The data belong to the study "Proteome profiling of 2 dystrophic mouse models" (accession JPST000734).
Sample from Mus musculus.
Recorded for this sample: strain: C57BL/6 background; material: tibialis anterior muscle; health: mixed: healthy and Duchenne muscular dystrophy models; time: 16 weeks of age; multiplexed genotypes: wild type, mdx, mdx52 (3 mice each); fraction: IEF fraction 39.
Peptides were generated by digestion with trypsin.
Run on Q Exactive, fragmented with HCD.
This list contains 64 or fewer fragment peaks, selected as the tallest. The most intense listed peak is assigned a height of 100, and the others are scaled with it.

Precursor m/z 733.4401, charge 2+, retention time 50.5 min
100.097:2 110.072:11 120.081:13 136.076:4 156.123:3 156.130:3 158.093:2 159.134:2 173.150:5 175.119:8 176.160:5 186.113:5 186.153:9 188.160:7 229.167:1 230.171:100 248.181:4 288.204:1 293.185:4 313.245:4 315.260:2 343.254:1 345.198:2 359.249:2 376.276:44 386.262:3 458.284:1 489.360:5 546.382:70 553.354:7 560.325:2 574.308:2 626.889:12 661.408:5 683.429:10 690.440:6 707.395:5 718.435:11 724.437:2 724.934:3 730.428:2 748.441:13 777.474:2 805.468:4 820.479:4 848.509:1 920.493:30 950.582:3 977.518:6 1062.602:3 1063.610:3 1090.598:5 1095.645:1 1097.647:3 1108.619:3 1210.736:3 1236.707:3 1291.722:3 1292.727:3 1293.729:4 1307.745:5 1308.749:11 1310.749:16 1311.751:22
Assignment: (tmt)-IFK(succ)SDGLK(tmt)
Certainty: fairly high
Mods: a TMT 6/10/11-plex tag on the N-terminus, succinylation on K3 and a TMT 6/10/11-plex tag on K8
Molecular formula: C62[13C]8H114N12[15N]2O19
Theoretical neutral mass: 1464.8594 Da
Cleavages seen: 6 of 7
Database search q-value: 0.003
Protein match: ADP/ATP translocase 1 (Slc25a4, P48962)
Location: 164-171
Protein's organism: Mus musculus
Observed mass: 1464.866 Da
Residues whose order the peaks leave open: F2-K3
Marked peaks: 376.276: y1; 489.360: y2; 546.382: y3; 661.408: y4; 748.441: y5; 343.254: b1; 718.435: b3; 805.468: b4; 920.493: b5; 977.518: b6; 1090.598: b7; 359.249: y1-NH3; 730.428: y5-H2O; 315.260: a1; 690.440: a3; 777.474: a4; 1062.602: a7; 724.437: prec-H2O^2; 120.081: imm F; 230.171: whole tag; 724.934: prec-H2O^2 M+1; 1063.610: a7 M+1